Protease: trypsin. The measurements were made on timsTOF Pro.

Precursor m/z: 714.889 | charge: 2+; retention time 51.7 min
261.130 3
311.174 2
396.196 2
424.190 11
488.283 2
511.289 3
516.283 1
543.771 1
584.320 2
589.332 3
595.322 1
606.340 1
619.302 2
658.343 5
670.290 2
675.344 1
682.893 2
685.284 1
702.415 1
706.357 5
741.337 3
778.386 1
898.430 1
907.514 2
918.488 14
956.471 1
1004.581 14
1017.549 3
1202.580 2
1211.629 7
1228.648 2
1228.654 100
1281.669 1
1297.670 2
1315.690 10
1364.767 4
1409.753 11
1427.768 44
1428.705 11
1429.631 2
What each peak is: 488.283 -> y4, 589.332 -> y5 +T, 702.415 -> y6 +I, 918.488 -> y8 +TD, 1017.549 -> y9 +V, 1228.654 -> y11 +PN, 1315.690 -> y12 +S, 658.343 -> y12++, 511.289 -> b5, 1211.629 -> y11-NH3, 1297.670 -> y12-H2O, 311.174 -> PNV internal
Assignment: LSPNVTDITEIAR (99%)
Mods: none | Elemental formula: C61H105N17O22 | Calculated mass: 1427.7620 Da | Intensity explained: 53% | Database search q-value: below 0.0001 | Precursor neutral mass: 1427.763 Da | Order not fixed by the main ion series: P3-N4, T6-D7, E10-R13